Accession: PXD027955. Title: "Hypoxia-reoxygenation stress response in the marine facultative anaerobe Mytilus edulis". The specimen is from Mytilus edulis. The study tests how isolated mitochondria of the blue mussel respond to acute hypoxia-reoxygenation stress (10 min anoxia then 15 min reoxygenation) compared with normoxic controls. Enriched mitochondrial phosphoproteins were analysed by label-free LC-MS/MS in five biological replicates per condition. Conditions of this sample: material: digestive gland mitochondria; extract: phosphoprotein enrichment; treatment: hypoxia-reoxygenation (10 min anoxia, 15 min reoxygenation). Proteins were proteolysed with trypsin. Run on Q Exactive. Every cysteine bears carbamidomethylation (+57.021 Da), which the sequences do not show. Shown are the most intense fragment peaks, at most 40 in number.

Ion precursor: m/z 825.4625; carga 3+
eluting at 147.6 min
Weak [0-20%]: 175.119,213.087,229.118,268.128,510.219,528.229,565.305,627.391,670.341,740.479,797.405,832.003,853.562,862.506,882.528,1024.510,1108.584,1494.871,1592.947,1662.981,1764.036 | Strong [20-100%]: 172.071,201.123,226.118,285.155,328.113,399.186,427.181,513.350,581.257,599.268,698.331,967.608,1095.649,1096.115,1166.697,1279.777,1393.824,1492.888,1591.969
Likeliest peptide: NGIPDDVTAVVNLAGANILNPLKR
Chance of being right: 99%
Precursor error: +0.2 ppm
Backbone bonds with an ion: 16 of 23
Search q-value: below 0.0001
Peak annotations: y1+ at 175.12, y4+ at 513.35, y5+ at 627.39, y6+ at 740.48, y7+ at 853.56, y8+ at 967.61, y10+ at 1095.65, y11+ at 1166.70, y12+ at 1279.78, y13+ at 1393.82, y14+ at 1492.89, y15+ at 1591.97, y16+ at 1662.98, y16++ at 832.00, y17+ at 1764.04, y17++ at 882.53, b2+ at 172.07, b3+ at 285.16, b3-NH3+ at 268.13, int(VT) at 201.12, int(PD) at 213.09, int(PDD) at 328.11, int(PDDV) at 427.18, int(PDDVT) at 528.23, int(PDDVTA) at 599.27